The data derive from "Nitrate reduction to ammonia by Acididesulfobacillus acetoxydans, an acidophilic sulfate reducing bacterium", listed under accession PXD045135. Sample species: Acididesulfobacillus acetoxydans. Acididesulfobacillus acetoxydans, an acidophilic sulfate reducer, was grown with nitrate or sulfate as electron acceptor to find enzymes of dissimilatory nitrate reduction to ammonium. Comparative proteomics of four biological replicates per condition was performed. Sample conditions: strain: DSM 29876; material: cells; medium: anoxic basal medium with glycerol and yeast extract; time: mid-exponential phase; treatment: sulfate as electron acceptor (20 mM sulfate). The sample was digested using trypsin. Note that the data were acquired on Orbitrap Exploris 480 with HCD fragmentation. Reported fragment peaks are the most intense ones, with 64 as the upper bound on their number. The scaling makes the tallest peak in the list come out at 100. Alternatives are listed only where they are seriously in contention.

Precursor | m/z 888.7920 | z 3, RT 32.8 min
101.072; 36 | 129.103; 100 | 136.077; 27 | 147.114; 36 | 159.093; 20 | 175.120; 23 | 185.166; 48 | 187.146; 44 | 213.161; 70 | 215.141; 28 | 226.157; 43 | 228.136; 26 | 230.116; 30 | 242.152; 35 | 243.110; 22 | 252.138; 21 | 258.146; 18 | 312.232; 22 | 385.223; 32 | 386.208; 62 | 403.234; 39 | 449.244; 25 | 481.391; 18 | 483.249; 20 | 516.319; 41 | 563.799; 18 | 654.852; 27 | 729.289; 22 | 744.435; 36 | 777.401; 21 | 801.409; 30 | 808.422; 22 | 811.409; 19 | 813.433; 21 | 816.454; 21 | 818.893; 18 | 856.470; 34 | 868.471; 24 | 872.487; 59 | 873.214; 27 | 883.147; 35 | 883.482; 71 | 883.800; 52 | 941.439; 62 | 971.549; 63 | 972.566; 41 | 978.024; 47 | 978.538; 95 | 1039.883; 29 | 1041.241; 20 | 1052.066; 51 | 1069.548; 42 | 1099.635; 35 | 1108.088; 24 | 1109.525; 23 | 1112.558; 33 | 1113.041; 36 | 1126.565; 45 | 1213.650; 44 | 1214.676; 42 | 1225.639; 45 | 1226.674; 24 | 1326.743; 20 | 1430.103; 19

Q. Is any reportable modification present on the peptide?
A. Negative.

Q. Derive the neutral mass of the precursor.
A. The neutral mass is 2663.354 Da, from (m/z − 1.00728) × 3.

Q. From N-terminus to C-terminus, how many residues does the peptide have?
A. A total of 24 residues.

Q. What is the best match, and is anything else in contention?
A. VIVDNGNNDPATQLNQVQDLIQQK, high

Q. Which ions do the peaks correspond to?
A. Q immonium = 101.072, y(1)-H2O = 129.103, y(1) = 147.114, a(2) = 185.166, b(2) = 213.161, y(2)-NH3 = 258.146, b(3) = 312.232, y(3)-H2O = 385.223, y(3)-NH3 = 386.208, y(3) = 403.234, y(4) = 516.319, y(6) = 744.435, y(7) = 872.487, b(9) = 941.439, y(8) = 971.549, y(9) = 1099.635, b(11) = 1109.525, y(10) = 1213.650, y(11) = 1326.743

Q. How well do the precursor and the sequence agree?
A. Computed m/z 888.7911, giving +1.0 ppm error.

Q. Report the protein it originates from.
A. D-ribose-binding protein (DEACI_0201, A0A8S0X6Z2), residues 73 to 96.